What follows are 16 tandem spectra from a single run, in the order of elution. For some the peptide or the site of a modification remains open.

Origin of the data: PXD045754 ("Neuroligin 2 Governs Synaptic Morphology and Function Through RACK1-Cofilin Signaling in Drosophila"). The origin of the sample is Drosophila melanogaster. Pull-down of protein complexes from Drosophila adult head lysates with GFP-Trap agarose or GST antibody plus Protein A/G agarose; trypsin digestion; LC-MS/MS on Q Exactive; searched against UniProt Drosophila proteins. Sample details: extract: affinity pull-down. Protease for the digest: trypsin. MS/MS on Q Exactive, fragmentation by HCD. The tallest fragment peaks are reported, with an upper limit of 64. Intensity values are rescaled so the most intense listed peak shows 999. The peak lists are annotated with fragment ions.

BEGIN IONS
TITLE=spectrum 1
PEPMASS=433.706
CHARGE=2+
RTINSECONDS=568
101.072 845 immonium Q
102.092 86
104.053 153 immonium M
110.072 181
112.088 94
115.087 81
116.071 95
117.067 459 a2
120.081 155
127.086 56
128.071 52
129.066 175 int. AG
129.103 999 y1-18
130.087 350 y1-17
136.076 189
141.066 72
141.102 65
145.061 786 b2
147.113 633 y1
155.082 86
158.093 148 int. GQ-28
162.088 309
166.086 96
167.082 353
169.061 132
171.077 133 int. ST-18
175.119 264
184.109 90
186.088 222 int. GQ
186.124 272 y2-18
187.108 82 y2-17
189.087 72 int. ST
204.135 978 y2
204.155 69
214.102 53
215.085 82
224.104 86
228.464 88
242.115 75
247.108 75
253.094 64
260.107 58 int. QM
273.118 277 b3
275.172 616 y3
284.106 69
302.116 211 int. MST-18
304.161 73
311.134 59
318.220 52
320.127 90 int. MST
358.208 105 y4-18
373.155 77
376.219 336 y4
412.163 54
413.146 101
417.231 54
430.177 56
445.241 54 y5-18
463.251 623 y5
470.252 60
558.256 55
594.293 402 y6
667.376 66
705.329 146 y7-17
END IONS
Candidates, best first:
1. SGQMSTAGK (confidence 0.99)
Modified residues: none | Matched intensity: 71% | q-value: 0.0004 | Order taken from the database: S1-G2

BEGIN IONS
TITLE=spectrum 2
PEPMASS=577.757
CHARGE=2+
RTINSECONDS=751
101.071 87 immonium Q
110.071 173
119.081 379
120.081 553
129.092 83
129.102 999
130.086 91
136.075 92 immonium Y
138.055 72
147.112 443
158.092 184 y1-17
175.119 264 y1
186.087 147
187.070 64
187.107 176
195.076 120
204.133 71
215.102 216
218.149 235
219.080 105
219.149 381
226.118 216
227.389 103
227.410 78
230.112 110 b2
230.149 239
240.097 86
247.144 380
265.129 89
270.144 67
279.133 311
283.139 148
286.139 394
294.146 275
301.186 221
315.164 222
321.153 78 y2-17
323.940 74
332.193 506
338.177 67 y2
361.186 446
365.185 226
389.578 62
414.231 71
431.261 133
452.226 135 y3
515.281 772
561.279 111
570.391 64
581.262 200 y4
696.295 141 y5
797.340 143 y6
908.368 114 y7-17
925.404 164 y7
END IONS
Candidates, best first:
1. TQQTDENYR (confidence 0.90)
Modified residues: none | Matched intensity: 16% | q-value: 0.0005 | Order taken from the database: T1-Q2

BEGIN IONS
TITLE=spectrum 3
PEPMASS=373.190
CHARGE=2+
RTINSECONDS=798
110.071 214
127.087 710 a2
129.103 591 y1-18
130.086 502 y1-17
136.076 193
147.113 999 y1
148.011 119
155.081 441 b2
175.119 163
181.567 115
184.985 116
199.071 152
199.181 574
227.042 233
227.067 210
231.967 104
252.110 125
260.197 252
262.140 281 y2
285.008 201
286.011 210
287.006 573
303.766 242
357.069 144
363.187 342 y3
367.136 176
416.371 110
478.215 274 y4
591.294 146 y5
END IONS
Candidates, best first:
1. GPIDTDK (confidence 0.99)
Modified residues: none | Matched intensity: 50% | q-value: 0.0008 | Order taken from the database: G1-P2

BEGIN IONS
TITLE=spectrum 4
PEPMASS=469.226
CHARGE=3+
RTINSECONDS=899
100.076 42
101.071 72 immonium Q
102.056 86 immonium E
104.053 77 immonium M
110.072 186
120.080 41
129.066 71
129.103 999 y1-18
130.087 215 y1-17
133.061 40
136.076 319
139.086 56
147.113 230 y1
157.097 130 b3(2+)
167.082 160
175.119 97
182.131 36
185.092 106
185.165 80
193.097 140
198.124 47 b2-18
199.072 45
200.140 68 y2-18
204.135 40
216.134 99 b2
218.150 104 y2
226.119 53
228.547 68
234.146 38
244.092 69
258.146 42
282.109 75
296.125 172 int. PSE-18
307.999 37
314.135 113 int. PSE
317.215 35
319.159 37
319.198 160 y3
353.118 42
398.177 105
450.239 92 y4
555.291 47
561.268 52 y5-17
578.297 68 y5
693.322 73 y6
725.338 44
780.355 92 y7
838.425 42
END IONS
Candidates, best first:
1. SKPSEPSDQMTAK (confidence 0.99)
Modified residues: none | Matched intensity: 57% | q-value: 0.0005 | Order taken from the database: S1-K2, S4-P6

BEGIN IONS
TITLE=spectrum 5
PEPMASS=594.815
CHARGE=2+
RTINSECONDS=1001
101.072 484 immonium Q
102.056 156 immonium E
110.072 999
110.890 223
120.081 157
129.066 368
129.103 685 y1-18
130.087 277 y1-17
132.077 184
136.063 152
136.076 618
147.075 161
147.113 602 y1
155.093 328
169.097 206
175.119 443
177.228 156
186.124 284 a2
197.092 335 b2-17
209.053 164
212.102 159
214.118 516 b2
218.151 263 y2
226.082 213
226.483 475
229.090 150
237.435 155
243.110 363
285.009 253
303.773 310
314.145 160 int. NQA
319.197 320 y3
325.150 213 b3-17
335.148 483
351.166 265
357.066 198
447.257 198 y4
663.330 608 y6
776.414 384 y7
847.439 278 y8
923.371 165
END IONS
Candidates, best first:
1. VNQALSEQTAK (confidence 0.99)
Modified residues: none | Matched intensity: 44% | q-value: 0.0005 | Order taken from the database: V1-N2, S6-E7

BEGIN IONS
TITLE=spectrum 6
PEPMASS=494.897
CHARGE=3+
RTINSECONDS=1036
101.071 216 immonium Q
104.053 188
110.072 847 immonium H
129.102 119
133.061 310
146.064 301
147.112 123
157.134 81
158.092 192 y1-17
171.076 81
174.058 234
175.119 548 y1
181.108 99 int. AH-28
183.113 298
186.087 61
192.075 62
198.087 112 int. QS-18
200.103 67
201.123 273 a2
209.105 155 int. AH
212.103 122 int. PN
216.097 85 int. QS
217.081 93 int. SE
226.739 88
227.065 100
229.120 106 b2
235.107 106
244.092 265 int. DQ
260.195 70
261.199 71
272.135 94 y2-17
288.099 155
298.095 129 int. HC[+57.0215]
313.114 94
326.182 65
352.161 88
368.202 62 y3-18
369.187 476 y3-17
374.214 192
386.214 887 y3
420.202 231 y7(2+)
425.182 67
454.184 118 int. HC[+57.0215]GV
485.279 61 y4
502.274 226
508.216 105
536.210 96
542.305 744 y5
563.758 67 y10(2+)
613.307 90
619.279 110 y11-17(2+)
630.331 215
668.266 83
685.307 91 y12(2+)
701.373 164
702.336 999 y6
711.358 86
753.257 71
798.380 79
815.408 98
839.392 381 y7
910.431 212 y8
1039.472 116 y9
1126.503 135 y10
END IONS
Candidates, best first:
1. LDQSEAHC[+57.0215]GVPNR (confidence 0.99)
Modified residues: carbamidomethylation on C8 | Matched intensity: 65% | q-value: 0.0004 | Order taken from the database: P11-N12

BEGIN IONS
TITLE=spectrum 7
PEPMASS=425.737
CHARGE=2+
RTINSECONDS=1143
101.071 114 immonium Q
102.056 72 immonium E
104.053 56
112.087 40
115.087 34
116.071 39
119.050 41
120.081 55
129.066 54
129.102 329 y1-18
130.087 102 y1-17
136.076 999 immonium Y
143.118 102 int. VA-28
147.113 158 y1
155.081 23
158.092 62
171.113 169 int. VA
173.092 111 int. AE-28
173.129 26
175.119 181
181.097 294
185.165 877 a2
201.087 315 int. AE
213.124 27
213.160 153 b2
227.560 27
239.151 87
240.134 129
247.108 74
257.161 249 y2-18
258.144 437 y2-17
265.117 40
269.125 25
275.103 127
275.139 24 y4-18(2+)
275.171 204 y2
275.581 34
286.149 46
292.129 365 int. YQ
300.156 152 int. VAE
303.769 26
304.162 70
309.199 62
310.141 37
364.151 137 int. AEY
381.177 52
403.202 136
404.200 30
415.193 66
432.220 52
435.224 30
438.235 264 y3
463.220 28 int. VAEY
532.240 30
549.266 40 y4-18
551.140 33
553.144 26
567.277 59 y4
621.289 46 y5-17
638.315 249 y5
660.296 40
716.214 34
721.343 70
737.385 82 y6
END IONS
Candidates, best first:
1. IVAEYQK (confidence 0.99)
Modified residues: none | Matched intensity: 72% | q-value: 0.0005 | Order taken from the database: none

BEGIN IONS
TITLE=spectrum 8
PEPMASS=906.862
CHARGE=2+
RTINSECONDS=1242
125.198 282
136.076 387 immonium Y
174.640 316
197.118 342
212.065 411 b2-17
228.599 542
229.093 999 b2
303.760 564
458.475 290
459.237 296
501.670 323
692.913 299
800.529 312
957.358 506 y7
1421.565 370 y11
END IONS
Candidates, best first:
1. NNYPTEHAC[+57.0215]NYNC[+57.0215]R (confidence 0.60)
2. something unlisted (confidence 0.40)

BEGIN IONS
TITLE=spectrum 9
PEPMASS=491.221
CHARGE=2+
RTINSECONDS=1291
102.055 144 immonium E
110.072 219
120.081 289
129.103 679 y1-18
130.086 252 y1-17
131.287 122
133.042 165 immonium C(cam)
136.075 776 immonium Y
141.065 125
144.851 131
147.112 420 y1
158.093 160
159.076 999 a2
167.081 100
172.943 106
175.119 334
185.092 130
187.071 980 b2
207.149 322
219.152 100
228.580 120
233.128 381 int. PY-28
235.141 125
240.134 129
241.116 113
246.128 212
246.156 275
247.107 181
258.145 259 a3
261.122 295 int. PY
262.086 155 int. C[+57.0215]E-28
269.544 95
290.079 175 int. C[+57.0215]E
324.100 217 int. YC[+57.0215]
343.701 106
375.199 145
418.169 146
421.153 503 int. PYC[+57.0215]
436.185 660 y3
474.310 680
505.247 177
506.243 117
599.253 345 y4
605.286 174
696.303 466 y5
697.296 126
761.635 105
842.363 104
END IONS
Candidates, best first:
1. DAVPYC[+57.0215]EK (confidence 0.98)
Modified residues: carbamidomethylation on C6 | Matched intensity: 60% | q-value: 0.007 | Order taken from the database: D1-A2, C6-E7

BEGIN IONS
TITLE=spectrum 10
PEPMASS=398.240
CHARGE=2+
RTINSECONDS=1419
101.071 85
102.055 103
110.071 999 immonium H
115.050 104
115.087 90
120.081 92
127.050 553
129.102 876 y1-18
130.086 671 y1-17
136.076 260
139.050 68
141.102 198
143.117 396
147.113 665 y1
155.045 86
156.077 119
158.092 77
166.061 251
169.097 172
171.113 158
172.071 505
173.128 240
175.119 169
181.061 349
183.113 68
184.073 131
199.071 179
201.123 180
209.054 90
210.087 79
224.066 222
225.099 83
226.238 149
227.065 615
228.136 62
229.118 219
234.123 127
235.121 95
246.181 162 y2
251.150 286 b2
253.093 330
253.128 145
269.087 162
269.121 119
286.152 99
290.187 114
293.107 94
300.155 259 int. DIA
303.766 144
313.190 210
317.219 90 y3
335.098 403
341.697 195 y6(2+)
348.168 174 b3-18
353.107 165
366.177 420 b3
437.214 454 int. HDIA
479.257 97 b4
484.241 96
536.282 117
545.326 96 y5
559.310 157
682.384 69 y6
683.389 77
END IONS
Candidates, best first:
1. IHDIAVK (confidence 0.99)
Modified residues: none | Matched intensity: 39% | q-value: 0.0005 | Order taken from the database: none

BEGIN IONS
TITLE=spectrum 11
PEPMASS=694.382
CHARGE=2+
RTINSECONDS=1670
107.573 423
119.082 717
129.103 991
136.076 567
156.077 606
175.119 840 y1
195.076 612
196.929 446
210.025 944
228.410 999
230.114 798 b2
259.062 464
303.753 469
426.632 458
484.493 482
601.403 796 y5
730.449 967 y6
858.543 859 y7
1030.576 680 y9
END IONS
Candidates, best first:
1. TQQGDKEILVTR (confidence 0.99)
Modified residues: none | Matched intensity: 38% | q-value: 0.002 | Order taken from the database: T1-Q2, G4-D5, I8-T11

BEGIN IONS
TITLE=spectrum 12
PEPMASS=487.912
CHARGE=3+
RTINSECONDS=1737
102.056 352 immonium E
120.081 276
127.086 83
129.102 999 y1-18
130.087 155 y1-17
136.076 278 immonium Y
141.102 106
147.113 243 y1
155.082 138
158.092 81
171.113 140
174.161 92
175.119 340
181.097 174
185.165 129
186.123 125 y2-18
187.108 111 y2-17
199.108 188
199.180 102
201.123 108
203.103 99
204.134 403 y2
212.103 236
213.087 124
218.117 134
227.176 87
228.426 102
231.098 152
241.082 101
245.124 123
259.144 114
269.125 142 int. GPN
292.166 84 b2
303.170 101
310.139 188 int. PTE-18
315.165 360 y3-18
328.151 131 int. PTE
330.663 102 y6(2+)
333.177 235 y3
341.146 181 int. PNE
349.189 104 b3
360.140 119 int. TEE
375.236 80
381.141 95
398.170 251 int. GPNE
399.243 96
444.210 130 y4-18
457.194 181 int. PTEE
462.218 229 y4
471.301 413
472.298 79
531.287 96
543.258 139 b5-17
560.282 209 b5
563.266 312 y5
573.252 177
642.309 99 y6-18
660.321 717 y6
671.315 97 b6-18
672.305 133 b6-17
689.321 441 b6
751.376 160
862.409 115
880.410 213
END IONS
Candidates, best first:
1. KYGPNELPTEEGK (confidence 0.99)
Modified residues: none | Matched intensity: 60% | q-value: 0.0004 | Order taken from the database: K1-Y2, P4-N5

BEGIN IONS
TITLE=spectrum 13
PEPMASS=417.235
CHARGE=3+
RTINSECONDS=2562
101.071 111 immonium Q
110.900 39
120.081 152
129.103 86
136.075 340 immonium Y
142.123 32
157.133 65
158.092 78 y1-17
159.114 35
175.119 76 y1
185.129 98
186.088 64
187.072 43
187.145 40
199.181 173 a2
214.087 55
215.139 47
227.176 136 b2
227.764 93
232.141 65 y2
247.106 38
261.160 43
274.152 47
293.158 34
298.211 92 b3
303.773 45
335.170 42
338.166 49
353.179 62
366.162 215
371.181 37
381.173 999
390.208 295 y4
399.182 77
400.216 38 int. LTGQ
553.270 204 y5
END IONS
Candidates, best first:
1. ILALTGQYGTGR (confidence 0.99)
Modified residues: none | Matched intensity: 39% | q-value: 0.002 | Order taken from the database: L4-Q7, G9-T10

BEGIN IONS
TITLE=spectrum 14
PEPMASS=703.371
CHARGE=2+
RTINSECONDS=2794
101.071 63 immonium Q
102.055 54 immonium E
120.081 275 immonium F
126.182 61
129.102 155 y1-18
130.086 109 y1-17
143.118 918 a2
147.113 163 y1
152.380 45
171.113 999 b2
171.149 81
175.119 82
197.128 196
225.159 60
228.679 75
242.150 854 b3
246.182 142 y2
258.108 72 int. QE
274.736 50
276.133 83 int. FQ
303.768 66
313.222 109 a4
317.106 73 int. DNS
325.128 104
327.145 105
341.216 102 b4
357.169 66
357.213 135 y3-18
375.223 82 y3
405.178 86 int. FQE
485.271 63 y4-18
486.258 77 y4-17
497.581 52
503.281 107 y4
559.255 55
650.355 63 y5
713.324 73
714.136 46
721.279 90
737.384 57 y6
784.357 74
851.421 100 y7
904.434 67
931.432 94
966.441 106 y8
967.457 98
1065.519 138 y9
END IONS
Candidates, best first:
1. GLAVVDNSFQEVK (confidence 0.99)
Modified residues: none | Matched intensity: 76% | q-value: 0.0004 | Order taken from the database: G1-L2

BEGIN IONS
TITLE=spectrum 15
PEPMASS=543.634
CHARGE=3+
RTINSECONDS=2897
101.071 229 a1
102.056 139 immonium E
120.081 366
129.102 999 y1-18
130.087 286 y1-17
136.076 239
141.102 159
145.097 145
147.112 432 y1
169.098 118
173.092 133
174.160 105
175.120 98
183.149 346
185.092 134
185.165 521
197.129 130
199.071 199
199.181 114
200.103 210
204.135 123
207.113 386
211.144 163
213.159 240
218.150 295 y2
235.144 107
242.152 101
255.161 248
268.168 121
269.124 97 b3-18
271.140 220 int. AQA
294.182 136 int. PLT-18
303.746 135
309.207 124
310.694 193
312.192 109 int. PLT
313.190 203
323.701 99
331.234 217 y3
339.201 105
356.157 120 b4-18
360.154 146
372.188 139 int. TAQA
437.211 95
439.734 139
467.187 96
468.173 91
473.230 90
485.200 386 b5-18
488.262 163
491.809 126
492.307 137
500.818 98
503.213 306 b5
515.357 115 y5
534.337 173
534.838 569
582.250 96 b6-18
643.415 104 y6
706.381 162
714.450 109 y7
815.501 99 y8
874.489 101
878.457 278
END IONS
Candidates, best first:
1. QGTSEPLTTAQAIIAK (confidence 0.99)
Modified residues: none | Matched intensity: 37% | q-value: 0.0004 | Order taken from the database: Q1-E5, P6-T8, A12-I13

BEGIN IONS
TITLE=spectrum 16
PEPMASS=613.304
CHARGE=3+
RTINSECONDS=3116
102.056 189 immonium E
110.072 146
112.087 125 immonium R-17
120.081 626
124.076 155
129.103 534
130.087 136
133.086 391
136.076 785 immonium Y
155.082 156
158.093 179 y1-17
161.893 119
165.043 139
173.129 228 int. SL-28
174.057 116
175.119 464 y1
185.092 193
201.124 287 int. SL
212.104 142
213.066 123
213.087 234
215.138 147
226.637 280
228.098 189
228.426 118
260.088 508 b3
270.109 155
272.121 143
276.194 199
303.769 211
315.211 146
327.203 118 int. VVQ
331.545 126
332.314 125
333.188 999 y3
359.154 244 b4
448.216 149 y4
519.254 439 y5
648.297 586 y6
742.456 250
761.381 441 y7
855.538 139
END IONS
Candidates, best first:
1. SGDVVQGAYSLIEADGTR (confidence 0.90)
Modified residues: none | Matched intensity: 51% | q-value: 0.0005 | Order taken from the database: S1-D3, V5-L11, G16-T17